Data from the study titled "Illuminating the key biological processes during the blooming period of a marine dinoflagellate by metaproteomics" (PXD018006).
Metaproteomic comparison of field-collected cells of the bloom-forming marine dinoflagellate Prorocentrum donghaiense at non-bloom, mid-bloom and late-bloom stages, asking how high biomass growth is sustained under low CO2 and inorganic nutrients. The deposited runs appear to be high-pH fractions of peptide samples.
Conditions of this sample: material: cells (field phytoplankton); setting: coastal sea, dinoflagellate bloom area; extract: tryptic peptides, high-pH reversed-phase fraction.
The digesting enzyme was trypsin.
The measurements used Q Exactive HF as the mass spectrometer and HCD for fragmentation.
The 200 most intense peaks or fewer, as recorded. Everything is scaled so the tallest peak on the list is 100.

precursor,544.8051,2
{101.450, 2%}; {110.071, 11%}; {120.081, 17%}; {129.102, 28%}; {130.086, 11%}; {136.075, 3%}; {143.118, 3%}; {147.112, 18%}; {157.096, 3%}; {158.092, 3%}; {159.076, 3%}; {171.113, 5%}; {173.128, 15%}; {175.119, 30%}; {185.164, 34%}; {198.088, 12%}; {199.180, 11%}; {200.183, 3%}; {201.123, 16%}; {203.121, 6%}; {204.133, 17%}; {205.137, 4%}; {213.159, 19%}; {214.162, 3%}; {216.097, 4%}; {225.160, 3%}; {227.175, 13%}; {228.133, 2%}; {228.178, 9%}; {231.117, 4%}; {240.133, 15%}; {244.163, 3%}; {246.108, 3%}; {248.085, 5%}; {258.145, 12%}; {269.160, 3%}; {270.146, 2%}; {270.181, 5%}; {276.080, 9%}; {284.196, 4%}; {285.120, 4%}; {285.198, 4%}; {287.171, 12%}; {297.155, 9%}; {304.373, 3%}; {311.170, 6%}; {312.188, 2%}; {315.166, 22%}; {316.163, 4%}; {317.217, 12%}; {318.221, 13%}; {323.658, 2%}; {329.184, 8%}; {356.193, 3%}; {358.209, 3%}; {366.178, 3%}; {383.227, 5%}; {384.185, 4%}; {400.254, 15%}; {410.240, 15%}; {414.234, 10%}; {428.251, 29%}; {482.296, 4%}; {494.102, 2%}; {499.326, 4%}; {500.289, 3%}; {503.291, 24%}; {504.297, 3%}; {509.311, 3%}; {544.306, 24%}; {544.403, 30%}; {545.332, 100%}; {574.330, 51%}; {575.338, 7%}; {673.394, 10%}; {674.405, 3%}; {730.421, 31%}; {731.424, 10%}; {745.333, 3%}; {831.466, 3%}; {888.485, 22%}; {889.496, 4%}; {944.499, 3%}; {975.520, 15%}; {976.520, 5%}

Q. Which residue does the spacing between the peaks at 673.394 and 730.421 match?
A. The peaks are 57.027 apart, matching glycine (G) with residue mass 57.021.

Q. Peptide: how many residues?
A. 12 amino acid residues.

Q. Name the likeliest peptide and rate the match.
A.
- LSGTGVAGATVR | secure, 99%

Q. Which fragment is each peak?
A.
- y1-NH3, 158.092
- a2, 173.128
- y1, 175.119
- internal GTG-H2O, 198.088
- b2, 201.123
- internal GTG, 216.097
- internal GVA, 228.133
- b3-H2O, 240.133
- internal SGT, 246.108
- b3, 258.145
- internal GTGV, 315.166
- internal TGVA, 329.184
- y3-NH3, 358.209
- y5, 503.291
- y5 iso1, 504.297
- y6, 574.330
- y6 iso1, 575.338
- y7, 673.394
- y8, 730.421
- y8 iso1, 731.424
- y9, 831.466
- y10, 888.485
- y10 iso1, 889.496
- y11, 975.520
- y11 iso1, 976.520

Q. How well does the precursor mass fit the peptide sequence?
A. From the calculated m/z, 544.8066, an error of -2.7 ppm follows.

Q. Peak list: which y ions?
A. y1, y5, y6, y7, y8, y9, y10 and y11.

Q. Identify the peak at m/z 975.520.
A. What appears at m/z 975.520 is y11, namely the last 11 residues (SGTGVAGATVR), charge 1+.

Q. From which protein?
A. Alpha-D-phosphohexomutase alpha/beta/alpha domain-containing protein (PCOR1329_LOCUS23932, A0ABN9RWE1, Prorocentrum cordatum), residues 287 to 298.